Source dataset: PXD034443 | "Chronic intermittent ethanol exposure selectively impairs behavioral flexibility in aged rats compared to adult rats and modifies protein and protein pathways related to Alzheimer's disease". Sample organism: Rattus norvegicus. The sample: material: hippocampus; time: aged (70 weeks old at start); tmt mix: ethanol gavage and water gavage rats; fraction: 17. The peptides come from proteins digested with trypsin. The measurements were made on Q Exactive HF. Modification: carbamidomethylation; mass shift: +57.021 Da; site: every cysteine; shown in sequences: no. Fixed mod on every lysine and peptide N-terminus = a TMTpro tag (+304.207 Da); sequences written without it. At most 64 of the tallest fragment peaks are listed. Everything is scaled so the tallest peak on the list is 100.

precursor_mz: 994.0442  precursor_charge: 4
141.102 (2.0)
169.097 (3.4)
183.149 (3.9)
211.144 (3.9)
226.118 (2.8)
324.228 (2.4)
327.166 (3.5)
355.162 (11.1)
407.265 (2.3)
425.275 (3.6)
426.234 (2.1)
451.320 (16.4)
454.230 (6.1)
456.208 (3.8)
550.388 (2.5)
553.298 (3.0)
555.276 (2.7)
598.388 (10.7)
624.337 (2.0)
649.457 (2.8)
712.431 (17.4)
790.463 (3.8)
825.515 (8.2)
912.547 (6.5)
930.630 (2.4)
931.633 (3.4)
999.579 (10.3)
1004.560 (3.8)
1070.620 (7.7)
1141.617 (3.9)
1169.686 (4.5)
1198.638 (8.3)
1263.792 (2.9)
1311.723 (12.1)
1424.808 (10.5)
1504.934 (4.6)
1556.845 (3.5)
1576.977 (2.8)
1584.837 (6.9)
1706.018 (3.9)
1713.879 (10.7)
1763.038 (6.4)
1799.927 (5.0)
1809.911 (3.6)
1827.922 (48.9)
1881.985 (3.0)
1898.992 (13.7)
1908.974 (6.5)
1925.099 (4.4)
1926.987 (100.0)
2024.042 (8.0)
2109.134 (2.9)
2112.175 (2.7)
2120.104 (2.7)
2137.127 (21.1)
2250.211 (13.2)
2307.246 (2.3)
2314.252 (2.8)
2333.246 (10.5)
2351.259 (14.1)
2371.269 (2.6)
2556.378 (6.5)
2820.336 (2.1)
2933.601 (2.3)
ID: GTVIDVDHGILCENVPIITPAGEVVASSLNFK
Estimated confidence: 99%
Mods: only the fixed ones | Molecular formula: C165[13C]14H292N40[15N]4O54S | Source protein: ATP-binding cassette sub-family D member 2 (Abcd2, Q9QY44) | Protein's organism: Rattus norvegicus | Residues whose order the peaks leave open: G1-D5, V6-D7, P20-V24
Explained peaks:
141.102 (2.0) internal PA-CO
169.097 (3.4) internal PA
183.149 (3.9) internal PI-CO
211.144 (3.9) internal PI
226.118 (2.8) internal PAG
324.228 (2.4) internal PII
327.166 (3.5) internal TPAG
355.162 (11.1) internal PAGE
407.265 (2.3) ?
425.275 (3.6) internal PIIT
426.234 (2.1) ?
451.320 (16.4) y1
454.230 (6.1) internal PAGEV
456.208 (3.8) ?
550.388 (2.5) ?
553.298 (3.0) internal PAGEVV
555.276 (2.7) ?
598.388 (10.7) y2
624.337 (2.0) ?
649.457 (2.8) ?
712.431 (17.4) y3
790.463 (3.8) b5
825.515 (8.2) y4
912.547 (6.5) y5
930.630 (2.4) ?
931.633 (3.4) ?
999.579 (10.3) y6
1004.560 (3.8) b7
1070.620 (7.7) y7
1141.617 (3.9) b8
1169.686 (4.5) y8
1198.638 (8.3) b9
1263.792 (2.9) ?
1311.723 (12.1) b10
1424.808 (10.5) b11
1504.934 (4.6) ?
1556.845 (3.5) a12
1576.977 (2.8) ?
1584.837 (6.9) b12
1706.018 (3.9) ?
1713.879 (10.7) b13
1763.038 (6.4) ?
1799.927 (5.0) a14
1809.911 (3.6) b14-H2O
1827.922 (48.9) b14
1881.985 (3.0) ?
1898.992 (13.7) a15
1908.974 (6.5) b15-H2O
1925.099 (4.4) ?
1926.987 (100.0) b15
2024.042 (8.0) b16
2109.134 (2.9) a17
2112.175 (2.7) ?
2120.104 (2.7) b17-NH3
2137.127 (21.1) b17
2250.211 (13.2) b18
2307.246 (2.3) ?
2314.252 (2.8) ?
2333.246 (10.5) b19-H2O
2351.259 (14.1) b19
2371.269 (2.6) ?
2556.378 (6.5) ?
2820.336 (2.1) ?
2933.601 (2.3) ?